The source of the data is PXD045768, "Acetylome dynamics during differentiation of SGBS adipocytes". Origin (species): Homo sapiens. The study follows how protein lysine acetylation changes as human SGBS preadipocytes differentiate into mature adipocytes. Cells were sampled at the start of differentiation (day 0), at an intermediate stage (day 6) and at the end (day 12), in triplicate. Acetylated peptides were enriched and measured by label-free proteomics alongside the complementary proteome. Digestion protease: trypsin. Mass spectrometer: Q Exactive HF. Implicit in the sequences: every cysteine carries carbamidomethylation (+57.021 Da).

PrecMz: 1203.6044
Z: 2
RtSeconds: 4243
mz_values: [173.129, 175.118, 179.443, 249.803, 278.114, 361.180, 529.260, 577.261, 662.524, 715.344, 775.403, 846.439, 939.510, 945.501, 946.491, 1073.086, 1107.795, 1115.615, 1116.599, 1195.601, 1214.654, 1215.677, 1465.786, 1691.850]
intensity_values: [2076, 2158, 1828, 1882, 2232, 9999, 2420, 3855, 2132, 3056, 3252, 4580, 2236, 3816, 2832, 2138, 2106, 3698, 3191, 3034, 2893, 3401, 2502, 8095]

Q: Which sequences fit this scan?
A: SIVDNWPENHVK[+42.0106]AVVVTDGER
Estimated confidence: 99%
Other candidates: none

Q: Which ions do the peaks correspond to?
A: 173.129 [a2] | 175.118 [y1] | 361.180 [y3] | 529.260 [b5] | 577.261 [y5] | 715.344 [b6] | 775.403 [y7] | 846.439 [y15^2] | 945.501 [y9] | 1115.615 [y10] | 1214.654 [y11] | 1465.786 [y13] | 1691.850 [y15]

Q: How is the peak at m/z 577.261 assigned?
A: The annotation at m/z 577.261 is y5, which stands for the last 5 residues (TDGER), charge 1+.

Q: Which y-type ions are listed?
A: y1, y3, y5, y7, y9, y10, y11, y13 and y15.

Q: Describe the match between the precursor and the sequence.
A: Calculation gives m/z 1203.6060, hence an error of -1.4 ppm.

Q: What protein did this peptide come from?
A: NAD-dependent malic enzyme, mitochondrial (ME2, P23368), residues 145 to 165.